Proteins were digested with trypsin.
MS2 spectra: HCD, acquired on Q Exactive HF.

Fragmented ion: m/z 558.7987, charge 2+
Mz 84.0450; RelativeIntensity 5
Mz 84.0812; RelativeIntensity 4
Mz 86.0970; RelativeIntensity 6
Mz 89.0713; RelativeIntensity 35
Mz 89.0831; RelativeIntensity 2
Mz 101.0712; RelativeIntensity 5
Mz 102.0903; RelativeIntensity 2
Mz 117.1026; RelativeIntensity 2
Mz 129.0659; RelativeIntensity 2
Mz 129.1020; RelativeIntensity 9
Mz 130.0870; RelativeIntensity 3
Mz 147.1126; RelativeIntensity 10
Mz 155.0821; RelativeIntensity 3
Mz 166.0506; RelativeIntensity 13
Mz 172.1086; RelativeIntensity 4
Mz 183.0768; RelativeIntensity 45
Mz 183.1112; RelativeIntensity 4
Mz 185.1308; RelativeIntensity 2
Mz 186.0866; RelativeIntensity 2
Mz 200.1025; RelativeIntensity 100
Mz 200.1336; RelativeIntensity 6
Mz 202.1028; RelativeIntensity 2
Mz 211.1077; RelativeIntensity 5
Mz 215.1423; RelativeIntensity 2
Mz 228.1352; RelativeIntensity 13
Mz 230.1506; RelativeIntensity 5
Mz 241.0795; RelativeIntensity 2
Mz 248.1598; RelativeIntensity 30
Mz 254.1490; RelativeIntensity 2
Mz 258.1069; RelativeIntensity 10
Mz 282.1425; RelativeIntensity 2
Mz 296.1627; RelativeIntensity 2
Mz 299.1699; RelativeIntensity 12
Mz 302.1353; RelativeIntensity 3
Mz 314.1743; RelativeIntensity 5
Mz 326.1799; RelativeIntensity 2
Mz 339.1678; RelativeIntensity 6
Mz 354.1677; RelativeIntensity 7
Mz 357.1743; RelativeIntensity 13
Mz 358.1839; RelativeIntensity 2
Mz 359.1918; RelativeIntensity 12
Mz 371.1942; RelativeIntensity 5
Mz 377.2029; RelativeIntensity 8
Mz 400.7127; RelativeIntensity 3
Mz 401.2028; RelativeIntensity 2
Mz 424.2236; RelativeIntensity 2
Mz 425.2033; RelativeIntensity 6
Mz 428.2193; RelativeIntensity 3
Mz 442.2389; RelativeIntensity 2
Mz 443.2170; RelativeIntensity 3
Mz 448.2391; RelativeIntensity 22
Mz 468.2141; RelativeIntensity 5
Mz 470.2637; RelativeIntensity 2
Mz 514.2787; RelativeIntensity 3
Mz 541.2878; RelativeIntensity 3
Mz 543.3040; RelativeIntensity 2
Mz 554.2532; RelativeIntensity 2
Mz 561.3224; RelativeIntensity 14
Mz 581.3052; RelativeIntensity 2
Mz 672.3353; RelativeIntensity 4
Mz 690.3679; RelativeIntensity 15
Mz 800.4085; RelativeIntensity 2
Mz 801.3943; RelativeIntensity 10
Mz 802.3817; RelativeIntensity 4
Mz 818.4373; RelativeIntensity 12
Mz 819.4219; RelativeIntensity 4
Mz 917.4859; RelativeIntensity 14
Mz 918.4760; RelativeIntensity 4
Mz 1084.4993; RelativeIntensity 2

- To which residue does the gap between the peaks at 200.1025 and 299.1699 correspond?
  The observed gap, 99.0674, agrees with the residue mass of valine (V), 99.0684.

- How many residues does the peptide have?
  The peptide has 10 residues.

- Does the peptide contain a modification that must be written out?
  No modifications to list.

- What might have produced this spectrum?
  1. AQVQEIAETK (99%)

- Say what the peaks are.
  immonium E-H2O 84.0450 | immonium K-NH3 84.0812 | immonium L/I 86.0970 | immonium Q 101.0712 | y1-H2O 129.1020 | y1-NH3 130.0870 | y1 147.1126 | a2 172.1086 | b2-NH3 183.0768 | b2 200.1025 | int QV 228.1352 | y2-H2O 230.1506 | y2 248.1598 | int QE 258.1069 | b3-NH3 282.1425 | b3 299.1699 | int AET 302.1353 | int VQE-H2O 339.1678 | int VQE 357.1743 | y3-H2O 359.1918 | int QEI 371.1942 | y3 377.2029 | y7-H2O^2 400.7127 | y7-NH3^2 401.2028 | y4 448.2391 | y9-H2O^2 514.2787 | y5 561.3224 | y6 690.3679 | y7-H2O 800.4085 | y7-NH3 801.3943 | y8 917.4859